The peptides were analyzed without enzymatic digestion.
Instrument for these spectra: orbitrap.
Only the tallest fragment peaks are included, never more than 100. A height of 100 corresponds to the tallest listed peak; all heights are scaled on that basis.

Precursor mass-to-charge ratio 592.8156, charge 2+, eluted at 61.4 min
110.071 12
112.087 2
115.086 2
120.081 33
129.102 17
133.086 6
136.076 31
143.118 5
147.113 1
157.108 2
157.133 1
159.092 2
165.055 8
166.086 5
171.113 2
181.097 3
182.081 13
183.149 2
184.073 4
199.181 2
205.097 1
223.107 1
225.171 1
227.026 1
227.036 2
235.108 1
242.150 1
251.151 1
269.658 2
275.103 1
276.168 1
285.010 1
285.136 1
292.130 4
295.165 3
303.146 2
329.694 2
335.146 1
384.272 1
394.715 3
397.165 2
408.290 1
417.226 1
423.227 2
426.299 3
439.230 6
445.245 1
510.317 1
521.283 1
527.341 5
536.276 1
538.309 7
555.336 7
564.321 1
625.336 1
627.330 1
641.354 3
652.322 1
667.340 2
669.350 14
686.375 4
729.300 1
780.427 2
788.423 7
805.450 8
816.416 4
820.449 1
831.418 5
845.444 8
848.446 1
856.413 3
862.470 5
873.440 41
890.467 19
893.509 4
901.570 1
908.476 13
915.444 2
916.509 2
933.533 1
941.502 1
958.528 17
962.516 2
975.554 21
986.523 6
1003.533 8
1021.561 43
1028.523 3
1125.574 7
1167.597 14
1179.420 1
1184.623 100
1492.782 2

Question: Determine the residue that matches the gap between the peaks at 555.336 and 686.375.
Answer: Subtraction gives 131.039, which matches the residue mass of methionine (M) (131.040).

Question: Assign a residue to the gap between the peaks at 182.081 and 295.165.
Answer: For a gap of 113.084, the match is leucine or isoleucine (L/I), with residue mass 113.084.

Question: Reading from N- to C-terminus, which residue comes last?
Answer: Y = tyrosine.

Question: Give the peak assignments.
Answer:
182.081: y1
295.165: y2
915.444: y7
1028.523: y8
555.336: b4
686.375: b5
417.226: b6++
890.467: b7
538.309: b4-NH3
269.658: b4-NH3++
669.350: b5-NH3
816.416: b6-NH3
873.440: b7-NH3
986.523: b8-NH3
527.341: a4
862.470: a7
1184.623: prec
112.087: immonium R-NH3
120.081: immonium F
136.076: immonium Y

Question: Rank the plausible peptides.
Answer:
* RLREMFGLY | confident, 99%

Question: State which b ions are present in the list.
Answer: b4, b5, b6 and b7.

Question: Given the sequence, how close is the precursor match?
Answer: -0.5 ppm, based on a calculated m/z of 592.8159.

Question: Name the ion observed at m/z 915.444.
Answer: m/z 915.444 = y7; the last 7 residues (REMFGLY), charge 1+.